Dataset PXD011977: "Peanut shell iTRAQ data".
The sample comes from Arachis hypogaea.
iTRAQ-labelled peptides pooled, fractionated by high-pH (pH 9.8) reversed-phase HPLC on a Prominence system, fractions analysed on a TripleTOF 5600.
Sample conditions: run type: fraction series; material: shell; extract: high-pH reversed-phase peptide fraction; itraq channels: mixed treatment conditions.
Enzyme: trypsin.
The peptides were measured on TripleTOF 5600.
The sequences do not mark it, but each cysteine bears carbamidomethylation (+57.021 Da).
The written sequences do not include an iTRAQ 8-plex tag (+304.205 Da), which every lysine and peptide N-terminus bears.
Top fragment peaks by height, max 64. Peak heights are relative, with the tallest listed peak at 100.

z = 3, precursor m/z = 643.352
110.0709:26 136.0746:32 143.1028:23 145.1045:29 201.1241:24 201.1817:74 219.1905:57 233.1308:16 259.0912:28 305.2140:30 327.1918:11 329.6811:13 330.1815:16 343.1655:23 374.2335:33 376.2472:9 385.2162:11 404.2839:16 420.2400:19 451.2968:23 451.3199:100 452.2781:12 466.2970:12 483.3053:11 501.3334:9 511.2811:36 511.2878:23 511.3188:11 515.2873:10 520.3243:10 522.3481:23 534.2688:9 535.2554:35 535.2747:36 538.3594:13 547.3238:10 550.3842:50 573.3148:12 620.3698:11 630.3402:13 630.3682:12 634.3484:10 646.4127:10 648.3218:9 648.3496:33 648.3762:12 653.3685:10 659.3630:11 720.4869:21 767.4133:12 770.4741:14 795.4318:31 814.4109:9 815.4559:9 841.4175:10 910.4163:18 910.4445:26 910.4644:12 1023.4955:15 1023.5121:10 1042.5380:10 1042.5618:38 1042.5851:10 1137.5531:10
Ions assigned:
| m/z | ion |
|---|---|
| 305.2140 | tag ion |
| 343.1655 | int. N(deam)IN |
| 420.2400 | b1+ |
| 451.3199 | y1+ |
| 501.3334 | y7-NH3++ |
| 535.2747 | b2+ |
| 550.3842 | y2+ |
| 620.3698 | a3+ |
| 630.3402 | b3-H2O+ |
| 648.3496 | b3+ |
| 720.4869 | y4+ |
| 767.4133 | a4+ |
| 795.4318 | b4+ |
| 910.4445 | b5+ |
| 1023.5121 | b6+ |
| 1137.5531 | b7+ |
Candidate: DDLFN(deam)INAGIVK [0.98]
PTMs: deamidation on N5
Chemical formula: C73[13C]14H142N20[15N]2O26
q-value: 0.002
Precursor neutral mass: 1927.034 Da